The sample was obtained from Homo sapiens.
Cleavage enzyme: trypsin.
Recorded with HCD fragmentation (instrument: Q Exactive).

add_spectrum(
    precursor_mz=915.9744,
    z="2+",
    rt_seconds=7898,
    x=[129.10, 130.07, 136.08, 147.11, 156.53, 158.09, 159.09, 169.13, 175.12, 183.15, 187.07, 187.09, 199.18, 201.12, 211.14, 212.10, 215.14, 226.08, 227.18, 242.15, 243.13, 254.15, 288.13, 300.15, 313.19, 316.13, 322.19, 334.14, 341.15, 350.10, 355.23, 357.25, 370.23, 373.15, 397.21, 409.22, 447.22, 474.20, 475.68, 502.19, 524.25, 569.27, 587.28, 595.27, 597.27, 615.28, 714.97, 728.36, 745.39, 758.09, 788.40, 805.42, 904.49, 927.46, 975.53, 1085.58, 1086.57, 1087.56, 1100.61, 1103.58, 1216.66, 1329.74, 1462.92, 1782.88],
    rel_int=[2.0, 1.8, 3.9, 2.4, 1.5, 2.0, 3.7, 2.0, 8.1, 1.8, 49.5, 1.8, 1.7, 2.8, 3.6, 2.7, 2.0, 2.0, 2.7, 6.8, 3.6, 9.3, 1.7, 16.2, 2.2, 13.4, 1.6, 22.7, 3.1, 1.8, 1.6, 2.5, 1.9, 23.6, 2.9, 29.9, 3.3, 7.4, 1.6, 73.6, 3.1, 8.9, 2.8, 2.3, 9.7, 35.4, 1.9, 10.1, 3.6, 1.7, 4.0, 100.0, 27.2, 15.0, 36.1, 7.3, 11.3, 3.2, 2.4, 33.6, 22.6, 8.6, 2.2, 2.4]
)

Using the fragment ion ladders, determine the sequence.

Precursor at m/z 915.9744 and 2+, hence neutral mass 1829.934 Da.

y-ion series, C-terminus onward, starting at 19.018 (water plus a proton):
y1 175.12: +156.10 = R
y2 322.19: +147.07 = F
y3 409.22: +87.03 = S
y4 524.25: +115.03 = D
y(n) 805.42: +281.17 = a gap, not read here
y(n) 904.49: +99.07 = V
y(n) 975.53: +71.04 = A
y(n) 1103.58: +128.05 = Q
y(n) 1216.66: +113.08 = L/I
y(n) 1329.74: +113.08 = L/I
End of the y ladder to MH+: 501.20 = a gap, not read here

We read the b series from the N-terminus, starting from a proton (1.007):
b(n) 316.13: +315.12 = a gap consistent with E + W
b(n) 373.15: +57.02 = G
b(n) 502.19: +129.04 = E
b(n) 615.28: +113.09 = L/I
b(n) 728.36: +113.08 = L/I
b(n) 927.46: +199.10 = a gap consistent with A + Q

Putting the steps together: [gap 315.12]GELLQAV[gap 281.17]DSFR. This is not a full sequence. Any L could be I.

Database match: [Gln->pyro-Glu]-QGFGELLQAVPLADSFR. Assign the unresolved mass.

315.12 = [Gln->pyro-Glu]-QGF (calculated 315.122)
281.17 = PLA (calculated 281.174)
Peptide mass: 1829.931 Da (calculated).

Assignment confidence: high
Assignments: 175.12 -> y1, 322.19 -> y2, 409.22 -> y3, 524.25 -> y4, 805.42 -> y7, 904.49 -> y8, 975.53 -> y9, 1103.58 -> y10, 1216.66 -> y11, 1329.74 -> y12, 316.13 -> b3, 373.15 -> b4, 502.19 -> b5, 615.28 -> b6, 728.36 -> b7, 927.46 -> b9, 158.09 -> y1-NH3, 788.40 -> y7-NH3, 1085.58 -> y10-H2O, 597.27 -> b6-H2O, 288.13 -> a3, 587.28 -> a6, 183.15 -> internal PL-CO, 187.07 -> internal GE, 199.18 -> internal LL-CO, 211.14 -> internal PL, 215.14 -> internal EL-CO, 227.18 -> internal LL, 242.15 -> internal LQ, 243.13 -> internal EL, 300.15 -> internal GEL, 313.19 -> internal LQA, 334.14 -> internal FGE, 355.23 -> internal LLQ, 397.21 -> internal PLAD, 447.22 -> internal FGEL